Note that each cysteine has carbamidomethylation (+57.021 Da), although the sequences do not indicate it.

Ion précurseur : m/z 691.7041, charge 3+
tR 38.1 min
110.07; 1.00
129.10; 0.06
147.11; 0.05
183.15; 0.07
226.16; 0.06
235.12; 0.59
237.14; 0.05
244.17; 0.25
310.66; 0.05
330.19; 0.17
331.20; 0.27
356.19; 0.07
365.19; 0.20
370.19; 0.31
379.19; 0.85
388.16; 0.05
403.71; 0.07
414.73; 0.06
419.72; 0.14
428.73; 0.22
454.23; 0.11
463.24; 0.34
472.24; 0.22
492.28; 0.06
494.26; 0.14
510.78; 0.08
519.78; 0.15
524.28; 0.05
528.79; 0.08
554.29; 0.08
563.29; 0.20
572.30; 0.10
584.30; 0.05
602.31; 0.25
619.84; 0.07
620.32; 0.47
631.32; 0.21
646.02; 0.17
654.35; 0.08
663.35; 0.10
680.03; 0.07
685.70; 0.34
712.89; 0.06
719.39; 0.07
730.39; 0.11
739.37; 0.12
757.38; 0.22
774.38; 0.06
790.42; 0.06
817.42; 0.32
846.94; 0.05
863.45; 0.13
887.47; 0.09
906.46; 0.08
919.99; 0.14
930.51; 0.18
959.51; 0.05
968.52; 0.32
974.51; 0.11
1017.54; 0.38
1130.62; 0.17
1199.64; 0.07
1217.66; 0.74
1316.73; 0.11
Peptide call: HPLGSQHVSLSLSVHYSPK (firm)
Mods: none; Elemental formula: C93H145N27O27; Calculated mass: 2072.0803 Da; Precursor mass error: +4.9 ppm; Protein match: Sialic acid-binding Ig-like lectin 10 (SIGLEC10, Q96LC7); Position in protein: 429-447; Organism: Homo sapiens; Observed mass: 2072.090 Da; Order taken from the database: G4-Q6
Peak assignments:
110.07 → imm H
379.19 → b7^2
1217.66 → y11
235.12 → b2
620.32 → b6
1017.54 → y9
685.70 → prec-18^3
463.24 → b9-18^2
817.42 → y7
968.52 → y18^2
370.19 → b7-18^2
331.20 → y3
602.31 → b6-18
244.17 → y2
757.38 → b7
428.73 → b8^2
472.24 → b9^2
631.32 → y5
563.29 → b11-18^2
365.19 → int(QHV)
930.51 → y8
1130.62 → y10
646.02 → y18^3
330.19 → b3-18
519.78 → b10-18^2
919.99 → y17^2
494.26 → y4
419.72 → b8-18^2
863.45 → y16^2
739.37 → b7-18
1316.73 → y12
730.39 → y6
572.30 → b11^2
663.35 → b13-18^2
528.79 → b10^2
906.46 → b17-18^2
619.84 → b12-18^2
1199.64 → y11-18
129.10 → y1-18
790.42 → b15^2
712.89 → b14-18^2
226.16 → y2-18
310.66 → b6^2
388.16 → int(HYS)
147.11 → y1
959.51 → y18-18^2
237.14 → int(HV)

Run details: Species sampled: Homo sapiens. The digest was prepared with trypsin. These are HCD spectra.